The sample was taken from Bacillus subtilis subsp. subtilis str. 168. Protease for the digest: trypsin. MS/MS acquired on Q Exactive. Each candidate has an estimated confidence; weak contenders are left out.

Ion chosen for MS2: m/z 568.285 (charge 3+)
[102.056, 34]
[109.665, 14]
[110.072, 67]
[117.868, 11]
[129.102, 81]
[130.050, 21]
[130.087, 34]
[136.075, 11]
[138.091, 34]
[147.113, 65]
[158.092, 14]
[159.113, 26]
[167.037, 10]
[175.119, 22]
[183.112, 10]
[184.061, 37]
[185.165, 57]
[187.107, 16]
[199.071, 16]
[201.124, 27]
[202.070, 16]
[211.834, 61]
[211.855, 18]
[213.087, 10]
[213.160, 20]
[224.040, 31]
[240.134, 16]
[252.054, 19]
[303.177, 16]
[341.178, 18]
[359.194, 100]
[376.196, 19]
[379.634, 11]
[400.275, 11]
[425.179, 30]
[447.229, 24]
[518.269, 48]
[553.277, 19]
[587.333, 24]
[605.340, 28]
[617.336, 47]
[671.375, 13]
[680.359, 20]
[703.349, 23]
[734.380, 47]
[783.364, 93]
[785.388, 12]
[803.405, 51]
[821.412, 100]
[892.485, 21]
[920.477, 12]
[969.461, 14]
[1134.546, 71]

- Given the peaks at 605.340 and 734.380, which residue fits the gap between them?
  Gap: 129.040 | Match: glutamate (E) | Residue mass: 129.043

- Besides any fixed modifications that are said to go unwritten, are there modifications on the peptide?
  No, there is none to report.

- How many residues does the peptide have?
  Residue count: 15.

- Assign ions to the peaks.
  102.056: E immonium
110.072: H immonium
129.102: y(1)-18
130.087: y(1)-17
147.113: y(1)
159.113: internal SV-28
183.112: internal VT-18
187.107: internal SV
201.124: internal VT
213.087: internal PD
303.177: b(5)^2
341.178: y(3)-18
359.194: y(3)
425.179: internal TEGH
553.277: y(5)
587.333: b(5)-18
605.340: b(5)
734.380: b(6)
783.364: y(7)
803.405: b(7)-18
821.412: b(7)
892.485: a(8)
920.477: b(8)
969.461: y(9)

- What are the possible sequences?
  {"RLFTSESVTEGHPDK": "99%"}

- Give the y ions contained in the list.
  y1, y3, y5, y7 and y9.

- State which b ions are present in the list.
  b5, b6, b7 and b8.

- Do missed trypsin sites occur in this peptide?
  1 in total, after R1.

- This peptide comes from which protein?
  S-adenosylmethionine synthase (metK, P54419), residues 6 to 20.